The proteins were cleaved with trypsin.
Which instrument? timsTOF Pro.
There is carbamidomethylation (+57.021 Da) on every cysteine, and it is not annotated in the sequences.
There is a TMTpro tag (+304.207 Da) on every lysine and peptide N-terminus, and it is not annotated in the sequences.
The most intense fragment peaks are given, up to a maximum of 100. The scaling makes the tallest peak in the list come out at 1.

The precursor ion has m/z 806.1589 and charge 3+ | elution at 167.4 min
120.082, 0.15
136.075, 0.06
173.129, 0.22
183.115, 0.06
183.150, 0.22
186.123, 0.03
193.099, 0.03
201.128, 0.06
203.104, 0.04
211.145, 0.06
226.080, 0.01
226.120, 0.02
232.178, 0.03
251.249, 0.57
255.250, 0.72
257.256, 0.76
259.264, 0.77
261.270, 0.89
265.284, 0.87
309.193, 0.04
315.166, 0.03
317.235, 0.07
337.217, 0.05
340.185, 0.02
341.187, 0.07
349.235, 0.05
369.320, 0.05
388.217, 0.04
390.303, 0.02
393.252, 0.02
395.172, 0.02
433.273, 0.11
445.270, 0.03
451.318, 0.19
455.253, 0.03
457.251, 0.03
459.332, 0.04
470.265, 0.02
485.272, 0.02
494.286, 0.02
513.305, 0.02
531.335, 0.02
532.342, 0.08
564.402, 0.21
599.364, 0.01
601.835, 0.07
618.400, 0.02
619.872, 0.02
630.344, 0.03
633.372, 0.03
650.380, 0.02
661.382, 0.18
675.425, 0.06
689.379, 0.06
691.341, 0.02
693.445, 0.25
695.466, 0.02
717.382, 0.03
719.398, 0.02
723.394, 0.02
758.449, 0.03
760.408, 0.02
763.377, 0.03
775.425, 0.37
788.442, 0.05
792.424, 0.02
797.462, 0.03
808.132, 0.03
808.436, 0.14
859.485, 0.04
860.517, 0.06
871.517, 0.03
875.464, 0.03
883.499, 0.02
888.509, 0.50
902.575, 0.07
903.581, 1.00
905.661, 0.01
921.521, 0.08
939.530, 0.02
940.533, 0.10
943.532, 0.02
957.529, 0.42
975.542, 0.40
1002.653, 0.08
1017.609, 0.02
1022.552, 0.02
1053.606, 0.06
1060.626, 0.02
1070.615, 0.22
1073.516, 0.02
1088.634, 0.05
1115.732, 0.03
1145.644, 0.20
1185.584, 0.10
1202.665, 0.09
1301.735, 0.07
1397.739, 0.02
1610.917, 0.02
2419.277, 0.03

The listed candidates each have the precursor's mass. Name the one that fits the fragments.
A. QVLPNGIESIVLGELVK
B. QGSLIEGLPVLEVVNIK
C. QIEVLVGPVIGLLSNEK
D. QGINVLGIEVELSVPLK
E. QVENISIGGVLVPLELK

E: QVENISIGGVLVPLELK.

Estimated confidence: 99%
Explained peaks:
451.318: y1
564.402: y2
693.445: y3
903.581: y5
1002.653: y6
1115.732: y7
433.273: b1
532.342: b2
661.382: b3
775.425: b4
888.509: b5
975.542: b6
1088.634: b7
1145.644: b8
1202.665: b9
1301.735: b10
957.529: b6-H2O
1070.615: b7-H2O
860.517: a5
1060.626: a7
315.166: int(NIS)
340.185: int(PLE)